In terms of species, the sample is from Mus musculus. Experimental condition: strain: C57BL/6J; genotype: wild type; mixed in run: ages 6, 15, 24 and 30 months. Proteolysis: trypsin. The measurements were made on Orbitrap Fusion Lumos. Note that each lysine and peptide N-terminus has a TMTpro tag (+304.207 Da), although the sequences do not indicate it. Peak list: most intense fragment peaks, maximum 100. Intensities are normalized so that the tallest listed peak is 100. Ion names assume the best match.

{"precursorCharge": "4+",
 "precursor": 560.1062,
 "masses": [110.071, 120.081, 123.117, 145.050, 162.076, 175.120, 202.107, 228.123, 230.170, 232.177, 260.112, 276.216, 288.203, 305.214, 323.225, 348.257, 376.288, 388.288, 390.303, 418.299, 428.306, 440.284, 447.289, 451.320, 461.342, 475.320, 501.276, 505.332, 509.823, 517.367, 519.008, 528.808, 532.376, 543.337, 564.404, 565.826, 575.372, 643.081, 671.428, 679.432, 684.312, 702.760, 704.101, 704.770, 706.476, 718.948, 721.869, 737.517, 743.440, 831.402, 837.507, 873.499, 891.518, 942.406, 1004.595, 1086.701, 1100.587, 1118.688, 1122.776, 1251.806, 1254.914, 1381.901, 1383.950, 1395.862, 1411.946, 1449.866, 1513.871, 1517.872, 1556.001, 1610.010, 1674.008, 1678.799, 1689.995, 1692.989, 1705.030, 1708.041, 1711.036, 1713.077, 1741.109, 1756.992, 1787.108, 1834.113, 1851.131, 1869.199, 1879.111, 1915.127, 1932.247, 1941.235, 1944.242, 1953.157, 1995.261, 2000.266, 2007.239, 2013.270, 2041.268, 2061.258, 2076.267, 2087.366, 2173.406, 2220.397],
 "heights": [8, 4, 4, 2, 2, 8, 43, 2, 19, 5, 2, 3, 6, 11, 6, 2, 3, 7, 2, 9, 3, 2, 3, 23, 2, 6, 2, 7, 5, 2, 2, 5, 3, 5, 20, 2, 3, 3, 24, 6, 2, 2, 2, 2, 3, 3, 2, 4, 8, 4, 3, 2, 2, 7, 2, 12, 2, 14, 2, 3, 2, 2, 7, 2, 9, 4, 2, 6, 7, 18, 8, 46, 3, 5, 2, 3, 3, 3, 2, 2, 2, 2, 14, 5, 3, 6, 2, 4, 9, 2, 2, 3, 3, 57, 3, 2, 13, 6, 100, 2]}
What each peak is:
- y1, 451.32
- y2, 564.40
- b6-CH4SO, 1610.01
- whole tag, 305.21
- b4, 1411.95
- b6, 1674.01
- a4, 1383.95
- y3, 679.43
- b1, 737.52
- b4++, 706.48
- b3+++, 428.31
- b6++, 837.51
- b7, 1787.11
- a3, 1254.91
- y6-CH4SO, 1004.60
ID: KKLEM[Oxidation]DLK
Est. probability: 0.90
Mods: oxidation on M5; Chemical formula: C76[13C]28H181N15[15N]8O26S; Calculated mass: 2236.3971 Da; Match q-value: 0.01; From protein: Myosin-9 (Myh9, Q8VDD5); Position in protein: 1613-1620; Protein's organism: Mus musculus; Residues whose order the peaks leave open: K2-L3